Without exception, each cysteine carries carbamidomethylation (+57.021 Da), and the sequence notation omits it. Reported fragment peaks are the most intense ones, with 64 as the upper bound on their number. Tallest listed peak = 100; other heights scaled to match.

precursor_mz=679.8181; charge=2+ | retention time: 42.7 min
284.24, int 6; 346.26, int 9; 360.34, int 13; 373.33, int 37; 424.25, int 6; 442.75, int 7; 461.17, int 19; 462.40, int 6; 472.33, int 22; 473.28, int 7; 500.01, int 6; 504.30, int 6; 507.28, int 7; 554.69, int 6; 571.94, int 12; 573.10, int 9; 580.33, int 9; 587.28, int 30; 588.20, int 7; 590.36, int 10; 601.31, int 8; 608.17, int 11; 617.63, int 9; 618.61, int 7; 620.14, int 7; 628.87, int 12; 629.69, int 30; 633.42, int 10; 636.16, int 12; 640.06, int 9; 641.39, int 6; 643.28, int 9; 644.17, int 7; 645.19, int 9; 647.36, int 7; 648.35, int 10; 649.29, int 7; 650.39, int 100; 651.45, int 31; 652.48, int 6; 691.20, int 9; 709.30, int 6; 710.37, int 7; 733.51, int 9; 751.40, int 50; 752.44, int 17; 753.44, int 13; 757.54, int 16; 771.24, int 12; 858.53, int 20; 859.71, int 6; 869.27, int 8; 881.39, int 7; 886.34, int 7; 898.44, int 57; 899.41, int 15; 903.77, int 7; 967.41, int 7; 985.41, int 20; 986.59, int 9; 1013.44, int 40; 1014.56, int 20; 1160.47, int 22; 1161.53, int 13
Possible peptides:
- TPFDFTPENYK 99%
Chemical formula: C64H87N13O20 | Error: +1.9 ppm | Explained intensity: 47% | Bond coverage: 6 of 10 | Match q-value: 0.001 | Protein: NADH dehydrogenase [ubiquinone] flavoprotein 2, mitochondrial (Ndufv2, Q9D6J6) | Observed mass: 1357.622 Da | Order taken from the database: T1-P2, P7-E8, N9-K11
Matched peaks:
y_3: 424.25
y_5: 650.39
y_6: 751.40
y_7: 898.44
y_8: 1013.44
y_8++: 507.28
y_9: 1160.47
b_3: 346.26
b_4: 461.17
b_5: 608.17
b_6: 709.30
y_7-NH3: 881.39
y_9-H2O++: 571.94
y_5 isotope: 651.45
y_6 isotope: 752.44
y_7 isotope: 899.41
y_8 isotope: 1014.56
y_9 isotope: 1161.53

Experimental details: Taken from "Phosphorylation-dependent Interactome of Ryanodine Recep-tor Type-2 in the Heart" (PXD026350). Organism(s): Mus musculus. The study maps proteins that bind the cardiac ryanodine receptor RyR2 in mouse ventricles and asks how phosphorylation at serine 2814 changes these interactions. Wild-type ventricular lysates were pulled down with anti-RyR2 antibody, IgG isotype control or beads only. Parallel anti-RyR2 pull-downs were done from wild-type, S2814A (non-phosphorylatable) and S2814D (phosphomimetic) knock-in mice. Conditions of this sample: material: heart ventricle lysate; treatment: IgG isotype control antibody. Proteins were cut into peptides with trypsin. The instrument in this experiment was LTQ Orbitrap Discovery; ions were fragmented by CID. Fragment masses are of low resolution, good to about 0.5 m/z.